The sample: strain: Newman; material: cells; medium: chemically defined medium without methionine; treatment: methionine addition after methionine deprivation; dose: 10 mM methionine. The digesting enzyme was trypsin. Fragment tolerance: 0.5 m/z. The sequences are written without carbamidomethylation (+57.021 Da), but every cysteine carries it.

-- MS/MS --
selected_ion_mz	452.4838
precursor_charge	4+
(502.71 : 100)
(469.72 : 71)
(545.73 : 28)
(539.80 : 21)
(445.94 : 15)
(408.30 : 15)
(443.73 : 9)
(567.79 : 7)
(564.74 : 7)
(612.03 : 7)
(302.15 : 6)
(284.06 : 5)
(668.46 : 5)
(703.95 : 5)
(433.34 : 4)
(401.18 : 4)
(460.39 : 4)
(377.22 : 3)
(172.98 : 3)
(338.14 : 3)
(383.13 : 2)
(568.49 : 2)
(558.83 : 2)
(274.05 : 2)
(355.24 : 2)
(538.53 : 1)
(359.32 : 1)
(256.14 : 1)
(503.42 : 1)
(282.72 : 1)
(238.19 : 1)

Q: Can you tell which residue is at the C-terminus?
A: That is arginine (R).

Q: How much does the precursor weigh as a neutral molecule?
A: By the relation M = (m/z − 1.00728) × 4, M is 1805.906 Da.

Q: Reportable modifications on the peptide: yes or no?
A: None to report.

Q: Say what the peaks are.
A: 460.39 is y(7)(2+), 612.03 is y(9)(2+), 408.30 is y(9)(3+), 668.46 is y(10)(2+), 445.94 is y(10)(3+), 703.95 is y(11)(2+), 469.72 is y(11)(3+), 502.71 is y(12)(3+), 545.73 is y(13)(3+), 172.98 is b(2), 302.15 is b(3), 401.18 is b(4), 433.34 is y(3)-17, 539.80 is y(13)-18(3+), 284.06 is b(3)-18, 383.13 is b(4)-18

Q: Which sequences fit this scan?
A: DGEVALFRPEENFKR
Estimated probability: 0.99

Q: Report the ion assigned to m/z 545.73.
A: It is y(13)(3+) at m/z 545.73: the last 13 residues (EVALFRPEENFKR), charge 3+.

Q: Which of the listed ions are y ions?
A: y7, y9, y10, y11, y12 and y13.